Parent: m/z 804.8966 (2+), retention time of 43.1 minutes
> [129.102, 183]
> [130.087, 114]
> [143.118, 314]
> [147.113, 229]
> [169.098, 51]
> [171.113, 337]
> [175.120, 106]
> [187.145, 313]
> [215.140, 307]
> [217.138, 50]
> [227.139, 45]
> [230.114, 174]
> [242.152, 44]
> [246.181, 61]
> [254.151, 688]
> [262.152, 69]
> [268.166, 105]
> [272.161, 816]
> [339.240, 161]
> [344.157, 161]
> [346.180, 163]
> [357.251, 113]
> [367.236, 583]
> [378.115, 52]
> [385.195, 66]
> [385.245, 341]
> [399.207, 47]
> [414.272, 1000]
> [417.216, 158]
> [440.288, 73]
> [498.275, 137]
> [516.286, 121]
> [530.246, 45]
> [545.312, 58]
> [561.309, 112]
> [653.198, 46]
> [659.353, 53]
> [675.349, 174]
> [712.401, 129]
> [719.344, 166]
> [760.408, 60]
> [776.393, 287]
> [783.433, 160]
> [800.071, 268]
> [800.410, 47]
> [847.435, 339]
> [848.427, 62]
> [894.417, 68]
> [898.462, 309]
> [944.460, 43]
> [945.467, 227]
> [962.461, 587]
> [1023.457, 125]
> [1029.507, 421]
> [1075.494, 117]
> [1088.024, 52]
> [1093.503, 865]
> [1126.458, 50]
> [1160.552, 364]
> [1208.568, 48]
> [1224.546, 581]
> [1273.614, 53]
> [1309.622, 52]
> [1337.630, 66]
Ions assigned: 147.113: y_1 +K, 246.181: y_2 +V, 414.272: y_4 +PA, 561.309: y_5 +M(+15.99), 675.349: y_6 +N, 776.393: y_7 +T, 847.435: y_8 +A, 962.461: y_9 +D, 1093.503: y_10 +M, 1224.546: y_11 +M, 1337.630: y_12 +L, 171.113: b_2 +AV, 272.161: b_3 +T, 385.245: b_4 +L, 516.286: b_5 +M, 129.102: y_1-H2O, 130.087: y_1-NH3, 712.401: y_7-CH4SO, 783.433: y_8-CH4SO, 898.462: y_9-CH4SO, 944.460: y_9-H2O, 1029.507: y_10-CH4SO, 1075.494: y_10-H2O, 1160.552: y_11-CH4SO, 254.151: b_3-H2O, 367.236: b_4-H2O, 498.275: b_5-H2O, 143.118: a_2, 357.251: a_4, 169.098: internal PA, 187.145: internal TL-CO, 215.140: internal TL, 268.166: internal PAV, 346.180: internal TLM, 378.115: internal MMD
Possible peptides:
1. AVTLMMDATNM(+15.99)PAVK (99%)
Chemical formula: C67H117N17O22S3
Matched intensity: 80%
Bonds covered: 12 of 14
Organism: Homo sapiens
Residues whose order the peaks leave open: A1-V2, P12-A13

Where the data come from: Species of origin: Homo sapiens. These are HCD spectra.